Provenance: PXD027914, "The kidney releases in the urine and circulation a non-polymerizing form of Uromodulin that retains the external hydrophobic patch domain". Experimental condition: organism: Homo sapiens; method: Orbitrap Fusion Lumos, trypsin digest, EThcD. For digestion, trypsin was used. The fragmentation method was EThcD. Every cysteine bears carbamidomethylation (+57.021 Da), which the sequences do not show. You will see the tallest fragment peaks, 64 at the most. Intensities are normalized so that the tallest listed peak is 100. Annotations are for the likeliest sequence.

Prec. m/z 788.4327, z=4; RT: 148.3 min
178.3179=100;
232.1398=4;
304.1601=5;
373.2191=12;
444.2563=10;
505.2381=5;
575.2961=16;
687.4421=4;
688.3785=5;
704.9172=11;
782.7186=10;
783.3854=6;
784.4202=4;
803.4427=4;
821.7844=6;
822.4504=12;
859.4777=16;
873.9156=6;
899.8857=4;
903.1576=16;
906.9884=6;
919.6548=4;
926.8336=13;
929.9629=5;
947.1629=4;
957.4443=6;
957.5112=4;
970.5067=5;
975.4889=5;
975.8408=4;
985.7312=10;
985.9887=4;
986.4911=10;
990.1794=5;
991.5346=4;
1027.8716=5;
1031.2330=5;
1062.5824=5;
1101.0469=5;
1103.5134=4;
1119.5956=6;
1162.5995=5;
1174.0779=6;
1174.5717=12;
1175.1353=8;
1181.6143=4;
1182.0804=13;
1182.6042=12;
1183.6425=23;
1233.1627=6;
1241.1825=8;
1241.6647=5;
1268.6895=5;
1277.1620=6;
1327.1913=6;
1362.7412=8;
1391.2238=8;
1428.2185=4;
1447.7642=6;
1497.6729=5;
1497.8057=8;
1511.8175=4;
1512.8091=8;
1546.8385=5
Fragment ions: y_3 = 373.2191 | y_4 = 444.2563 | y_5 = 575.2961 | y_6 = 688.3785 | y_20²⁺ = 1119.5956 | y_27³⁺ = 970.5067 | z_14 = 1511.8175 | z_23²⁺ = 1233.1627 | b_23³⁺ = 821.7844 | b_24³⁺ = 859.4777 | b_25³⁺ = 903.1576 | b_26³⁺ = 926.8336 | c_6 = 687.4421 | c_17²⁺ = 906.9884 | c_25²⁺ = 1362.7412 | z_14+H = 1512.8091 | b_15-H2O²⁺ = 803.4427
ID: KIIEVSGADIENIQLDGKPLTDLLMAPTR
Match confidence: fairly high
Modifications: none
Elemental formula: C138H236N36O45S
Precursor error: +0.3 ppm
Intensity explained: 26%
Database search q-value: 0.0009
Neutral mass: 3149.702 Da
Residues whose order the peaks leave open: K1-I2, I3-S6, G7-D9, I10-L15, D16-G17, K18-L23, P27-R29